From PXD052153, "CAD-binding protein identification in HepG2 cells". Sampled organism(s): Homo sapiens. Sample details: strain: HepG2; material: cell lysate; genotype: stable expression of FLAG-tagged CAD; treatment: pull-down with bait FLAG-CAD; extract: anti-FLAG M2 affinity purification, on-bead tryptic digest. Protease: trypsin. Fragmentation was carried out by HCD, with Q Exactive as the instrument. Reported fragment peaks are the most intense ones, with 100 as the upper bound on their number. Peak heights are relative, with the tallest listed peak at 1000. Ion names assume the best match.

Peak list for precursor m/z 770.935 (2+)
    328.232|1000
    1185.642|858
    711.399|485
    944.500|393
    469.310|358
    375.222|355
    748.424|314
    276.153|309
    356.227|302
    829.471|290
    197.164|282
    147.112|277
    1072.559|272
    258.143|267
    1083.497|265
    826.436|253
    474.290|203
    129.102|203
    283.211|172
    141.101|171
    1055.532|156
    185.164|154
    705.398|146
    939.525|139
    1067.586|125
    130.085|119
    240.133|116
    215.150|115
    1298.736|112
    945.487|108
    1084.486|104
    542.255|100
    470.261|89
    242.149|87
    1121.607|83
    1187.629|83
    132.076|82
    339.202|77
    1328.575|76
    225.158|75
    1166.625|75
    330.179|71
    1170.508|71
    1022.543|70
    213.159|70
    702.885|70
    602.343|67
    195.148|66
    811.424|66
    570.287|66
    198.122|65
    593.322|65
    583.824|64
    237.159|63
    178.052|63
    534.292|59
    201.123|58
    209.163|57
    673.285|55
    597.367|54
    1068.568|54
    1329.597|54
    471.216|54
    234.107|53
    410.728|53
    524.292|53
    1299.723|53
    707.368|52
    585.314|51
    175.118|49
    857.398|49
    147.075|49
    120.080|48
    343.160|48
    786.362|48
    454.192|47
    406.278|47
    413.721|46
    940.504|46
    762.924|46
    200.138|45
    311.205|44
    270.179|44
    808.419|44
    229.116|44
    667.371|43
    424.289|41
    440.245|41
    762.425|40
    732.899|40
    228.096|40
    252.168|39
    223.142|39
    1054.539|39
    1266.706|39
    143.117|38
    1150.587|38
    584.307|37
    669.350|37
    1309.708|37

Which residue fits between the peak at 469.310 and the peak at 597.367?
The gap equals 128.057 and corresponds to glutamine (Q), which has a residue mass of 128.059.

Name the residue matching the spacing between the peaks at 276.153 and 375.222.
The difference is 99.069, which corresponds to valine (V), residue mass 99.068.

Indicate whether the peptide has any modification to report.
Yes, record glutarylation on K1.

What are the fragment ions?
147.112 (y1); 276.153 (y2); 375.222 (y3); 474.290 (y4); 602.343 (y5); 829.471 (y8); 944.500 (y9); 1072.559 (y10); 1185.642 (y11); 593.322 (y11 2+); 1298.736 (y12); 469.310 (b3); 597.367 (b4); 826.436 (b7); 413.721 (b7 2+); 939.525 (b8); 470.261 (b8 2+); 1067.586 (b9); 534.292 (b9 2+); 1166.625 (b10); 583.824 (b10 2+); 129.102 (y1-H2O); 130.085 (y1-NH3); 258.143 (y2-H2O); 585.314 (y5-NH3); 1054.539 (y10-H2O); 1055.532 (y10-NH3); 808.419 (b7-H2O); 762.425 (precursor-NH3 2+); 201.123 (VE-CO internal); 229.116 (VE internal); 242.149 (LQ internal); 343.160 (DGGL internal); 762.924 (precursor-NH3 2+ iso1)

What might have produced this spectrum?
#1 K[+114.0317]ILQDGGLQVVEK [high, 85%]

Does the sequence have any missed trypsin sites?
No site was missed.

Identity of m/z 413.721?
At m/z 413.721: b7 2+, corresponding to the first 7 residues (KILQDGG), charge 2+.

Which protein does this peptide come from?
D-3-phosphoglycerate dehydrogenase (PHGDH, O43175), residues 21 to 33.

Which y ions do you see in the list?
y1, y2, y3, y4, y5, y8, y9, y10, y11 and y12.